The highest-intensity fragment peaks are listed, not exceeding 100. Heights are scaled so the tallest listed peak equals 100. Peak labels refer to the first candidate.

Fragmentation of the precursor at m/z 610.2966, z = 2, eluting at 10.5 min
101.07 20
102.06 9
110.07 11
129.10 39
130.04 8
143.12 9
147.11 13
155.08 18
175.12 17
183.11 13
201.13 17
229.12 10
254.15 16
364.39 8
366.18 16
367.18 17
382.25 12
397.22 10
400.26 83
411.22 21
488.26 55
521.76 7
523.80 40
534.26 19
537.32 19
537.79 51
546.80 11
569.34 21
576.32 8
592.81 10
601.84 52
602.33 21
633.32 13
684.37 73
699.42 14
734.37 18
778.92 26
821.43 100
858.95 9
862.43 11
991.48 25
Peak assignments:
991.48,y8
101.07,imm(Q)
534.26,y4
734.37,y6
201.13,a2
175.12,y1
633.32,y5
862.43,y7
229.12,b2
102.06,a1
Putative peptide: EVEQTVEETR (0.90)
Chemical formula: C49H82N14O22
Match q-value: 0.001
Order not fixed by the main ion series: E1-V2, E7-T9

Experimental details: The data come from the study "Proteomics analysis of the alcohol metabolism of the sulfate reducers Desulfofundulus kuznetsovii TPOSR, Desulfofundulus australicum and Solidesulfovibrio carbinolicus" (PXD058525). Sample details: material: cells; genotype: wild type; treatment: electron donor: ethanol; dose: 20 mM; medium: sulfate basal medium with cobalt and vitamin B12; time: mid-exponential phase. enzyme=trypsin. The instrument was Orbitrap Exploris 480, and the fragmentation method was HCD.